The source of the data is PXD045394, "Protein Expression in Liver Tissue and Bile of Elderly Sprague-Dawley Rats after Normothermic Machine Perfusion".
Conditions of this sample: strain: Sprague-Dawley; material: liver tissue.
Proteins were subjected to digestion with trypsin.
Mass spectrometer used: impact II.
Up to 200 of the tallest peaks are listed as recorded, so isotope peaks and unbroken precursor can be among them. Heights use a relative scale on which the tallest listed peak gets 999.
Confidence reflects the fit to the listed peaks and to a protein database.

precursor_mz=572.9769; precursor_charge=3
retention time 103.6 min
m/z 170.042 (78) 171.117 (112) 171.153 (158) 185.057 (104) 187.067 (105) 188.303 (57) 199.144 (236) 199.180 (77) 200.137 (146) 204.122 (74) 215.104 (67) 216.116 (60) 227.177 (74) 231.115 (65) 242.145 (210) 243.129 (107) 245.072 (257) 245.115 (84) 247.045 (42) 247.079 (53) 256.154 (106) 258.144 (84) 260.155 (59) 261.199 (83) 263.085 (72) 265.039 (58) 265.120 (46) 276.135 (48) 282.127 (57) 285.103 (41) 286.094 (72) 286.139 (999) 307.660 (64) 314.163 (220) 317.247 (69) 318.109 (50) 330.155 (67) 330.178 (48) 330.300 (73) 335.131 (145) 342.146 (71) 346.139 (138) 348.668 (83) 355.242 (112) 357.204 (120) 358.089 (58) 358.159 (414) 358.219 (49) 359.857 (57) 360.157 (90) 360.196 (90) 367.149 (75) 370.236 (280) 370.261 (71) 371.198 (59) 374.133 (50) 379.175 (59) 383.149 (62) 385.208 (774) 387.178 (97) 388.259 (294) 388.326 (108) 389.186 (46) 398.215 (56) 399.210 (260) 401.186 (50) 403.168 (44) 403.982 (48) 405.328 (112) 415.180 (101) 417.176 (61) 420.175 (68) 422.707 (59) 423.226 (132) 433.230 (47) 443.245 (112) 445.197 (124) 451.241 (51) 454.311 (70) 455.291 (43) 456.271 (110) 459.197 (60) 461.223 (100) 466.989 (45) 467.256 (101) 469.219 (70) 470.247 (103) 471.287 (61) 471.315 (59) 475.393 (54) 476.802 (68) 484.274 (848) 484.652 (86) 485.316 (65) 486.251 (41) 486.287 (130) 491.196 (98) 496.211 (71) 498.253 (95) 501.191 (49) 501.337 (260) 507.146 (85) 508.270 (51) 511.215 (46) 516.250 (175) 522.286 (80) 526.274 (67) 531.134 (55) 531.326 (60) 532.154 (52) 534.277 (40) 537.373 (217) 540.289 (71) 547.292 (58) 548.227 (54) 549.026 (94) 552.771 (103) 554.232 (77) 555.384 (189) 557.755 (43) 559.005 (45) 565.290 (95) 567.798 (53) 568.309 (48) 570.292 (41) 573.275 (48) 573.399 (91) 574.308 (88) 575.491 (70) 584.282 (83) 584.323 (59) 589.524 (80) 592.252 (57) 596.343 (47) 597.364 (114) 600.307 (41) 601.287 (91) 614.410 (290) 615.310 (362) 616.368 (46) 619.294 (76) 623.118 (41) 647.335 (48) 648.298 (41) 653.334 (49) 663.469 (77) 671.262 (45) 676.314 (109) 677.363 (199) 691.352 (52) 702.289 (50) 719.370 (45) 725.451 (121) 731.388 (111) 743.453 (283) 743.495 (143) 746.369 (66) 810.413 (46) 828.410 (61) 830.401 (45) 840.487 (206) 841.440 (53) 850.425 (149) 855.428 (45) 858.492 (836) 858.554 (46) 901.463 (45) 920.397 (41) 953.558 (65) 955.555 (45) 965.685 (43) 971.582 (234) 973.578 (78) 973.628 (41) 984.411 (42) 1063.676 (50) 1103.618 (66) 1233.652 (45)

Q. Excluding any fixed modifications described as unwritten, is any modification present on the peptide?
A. None to report.

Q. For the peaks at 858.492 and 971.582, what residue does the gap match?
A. Gap 113.090: leucine or isoleucine (L/I), residue mass 113.084.

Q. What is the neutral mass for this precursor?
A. 1715.909 Da, calculated as (m/z − 1.00728) × 3.

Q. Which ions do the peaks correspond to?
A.
388.259	y3
501.337	y4
743.453	y6
858.492	y7
971.582	y8
486.287	y8^2
1233.652	y10
199.144	b2
385.208	b4
484.274	b5
615.310	b6
746.369	b7
725.451	y6-H2O
840.487	y7-H2O
953.558	y8-H2O
841.440	b8-H2O
286.139	int(VDA)
358.159	int(LDE)
360.157	int(MLD)
491.196	int(MMLD)

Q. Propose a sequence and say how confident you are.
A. VVDAVMMLDELLQLK [near certain]

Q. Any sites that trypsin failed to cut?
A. None were missed.

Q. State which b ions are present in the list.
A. b2, b4, b5, b6 and b7.

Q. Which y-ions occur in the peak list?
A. y3, y4, y6, y7, y8 and y10.